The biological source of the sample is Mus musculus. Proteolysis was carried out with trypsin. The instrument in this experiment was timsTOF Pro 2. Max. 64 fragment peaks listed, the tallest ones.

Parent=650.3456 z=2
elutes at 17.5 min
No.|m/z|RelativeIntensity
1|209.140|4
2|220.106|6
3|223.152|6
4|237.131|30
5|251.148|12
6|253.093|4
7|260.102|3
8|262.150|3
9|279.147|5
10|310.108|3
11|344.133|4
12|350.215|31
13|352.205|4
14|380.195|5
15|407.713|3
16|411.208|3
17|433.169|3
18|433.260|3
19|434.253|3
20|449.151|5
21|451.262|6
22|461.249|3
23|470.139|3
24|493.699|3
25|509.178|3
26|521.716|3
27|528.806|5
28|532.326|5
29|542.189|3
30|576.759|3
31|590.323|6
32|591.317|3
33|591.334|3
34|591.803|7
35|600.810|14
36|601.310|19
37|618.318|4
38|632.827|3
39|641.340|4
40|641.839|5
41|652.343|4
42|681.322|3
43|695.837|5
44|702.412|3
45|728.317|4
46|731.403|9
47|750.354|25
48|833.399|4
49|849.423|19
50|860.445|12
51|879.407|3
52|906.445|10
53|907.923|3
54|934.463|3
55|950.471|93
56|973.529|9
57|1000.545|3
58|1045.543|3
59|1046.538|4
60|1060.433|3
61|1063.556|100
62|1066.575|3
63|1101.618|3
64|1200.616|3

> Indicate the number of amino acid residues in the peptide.
Number of residues: 11.

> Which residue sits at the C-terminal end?
Arginine, written R.

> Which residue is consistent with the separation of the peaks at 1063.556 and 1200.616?
The difference is 137.060, which corresponds to histidine (H), residue mass 137.059.

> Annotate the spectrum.
y2 +SR 262.150
y5 +NIT 590.323
y6 +C[+57.0215] 750.354
y7 +V 849.423
y8 +T 950.471
y9 +I 1063.556
y10 +H 1200.616
y10 2+ 600.810
b2 +VH 237.131
b3 +I 350.215
b4 +T 451.262
y9-H2O 1045.543
y9-NH3 1046.538
y10-H2O 2+ 591.803
b4-H2O 433.260
b5-H2O 532.326
a2 209.140
precursor-H2O 2+ 641.340
precursor-NH3 2+ 641.839
internal-HI 251.148
y10 2+ isotope 601.310

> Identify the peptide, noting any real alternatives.
VHITVC[+57.0215]NITSR
ID confidence: firm, 99%

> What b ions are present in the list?
b2, b3 and b4.

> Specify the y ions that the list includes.
y2, y5, y6, y7, y8, y9 and y10.

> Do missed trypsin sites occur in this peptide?
Zero missed sites.

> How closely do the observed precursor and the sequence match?
From the calculated m/z, 650.3455, an error of +0.1 ppm follows.